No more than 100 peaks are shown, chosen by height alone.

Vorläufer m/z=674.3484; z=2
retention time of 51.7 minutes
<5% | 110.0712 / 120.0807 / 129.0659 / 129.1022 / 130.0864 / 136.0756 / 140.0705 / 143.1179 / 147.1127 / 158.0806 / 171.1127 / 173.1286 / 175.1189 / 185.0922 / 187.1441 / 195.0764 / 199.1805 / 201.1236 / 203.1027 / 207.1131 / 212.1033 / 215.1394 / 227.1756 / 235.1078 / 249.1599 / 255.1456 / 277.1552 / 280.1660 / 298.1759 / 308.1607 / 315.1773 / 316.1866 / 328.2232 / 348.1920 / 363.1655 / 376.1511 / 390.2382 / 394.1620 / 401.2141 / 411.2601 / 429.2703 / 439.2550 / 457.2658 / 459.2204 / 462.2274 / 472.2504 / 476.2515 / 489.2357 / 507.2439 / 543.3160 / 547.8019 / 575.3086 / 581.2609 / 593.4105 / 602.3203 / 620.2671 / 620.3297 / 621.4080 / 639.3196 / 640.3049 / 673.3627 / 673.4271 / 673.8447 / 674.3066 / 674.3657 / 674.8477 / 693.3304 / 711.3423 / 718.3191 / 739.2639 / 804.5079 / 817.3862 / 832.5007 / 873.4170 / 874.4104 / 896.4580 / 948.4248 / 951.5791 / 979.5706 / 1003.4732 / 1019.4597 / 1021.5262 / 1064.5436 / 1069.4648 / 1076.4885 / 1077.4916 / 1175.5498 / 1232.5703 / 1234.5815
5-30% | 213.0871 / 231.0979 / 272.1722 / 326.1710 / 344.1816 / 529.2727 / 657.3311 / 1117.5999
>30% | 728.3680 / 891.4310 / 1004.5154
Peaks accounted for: internal GA = 129.0659 | imm Y = 136.0756 | y1+ = 175.1189 | internal TL-CO = 187.1441 | internal LI-CO = 199.1805 | a2+ = 203.1027 | internal YA-CO = 207.1131 | b2-H2O+ = 213.0871 | internal TL = 215.1394 | internal LI = 227.1756 | b2+ = 231.0979 | internal YA = 235.1078 | internal IY-CO = 249.1599 | y2-NH3+ = 255.1456 | y2+ = 272.1722 | internal IY = 277.1552 | a3+ = 316.1866 | b3-H2O+ = 326.1710 | internal TLI = 328.2232 | b3+ = 344.1816 | internal IYA = 348.1920 | internal YAQ = 363.1655 | internal LIY = 390.2382 | y3+ = 401.2141 | a4+ = 429.2703 | b4-H2O+ = 439.2550 | b4+ = 457.2658 | y4+ = 472.2504 | internal IYAQ = 476.2515 | y5+ = 529.2727 | b5-H2O+ = 602.3203 | b5+ = 620.3297 | y6-H2O+ = 639.3196 | y6-NH3+ = 640.3049 | y6+ = 657.3311 | y7-NH3+ = 711.3423 | y7+ = 728.3680 | y8-H2O+ = 873.4170 | y8-NH3+ = 874.4104 | y8+ = 891.4310 | y9+ = 1004.5154 | y10+ = 1117.5999
Suggested sequence: ETLIYAQGAEPR
Confidence in the match: 99%
PTMs: none | Chemical formula: C59H94N16O20 | Explained intensity: 80% | Bond coverage: 10 of 11 | Precursor neutral mass: 1346.682 Da

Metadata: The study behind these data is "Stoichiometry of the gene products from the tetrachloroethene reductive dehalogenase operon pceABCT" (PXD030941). Cell-free extracts and soluble and membrane fractions from cultures grown on H2 with tetrachloroethene were analysed by discovery shotgun proteomics. These runs guided peptide selection for a targeted, heavy-peptide quantification. Protease for the digest: trypsin. What were the spectra measured on? Orbitrap Exploris 480.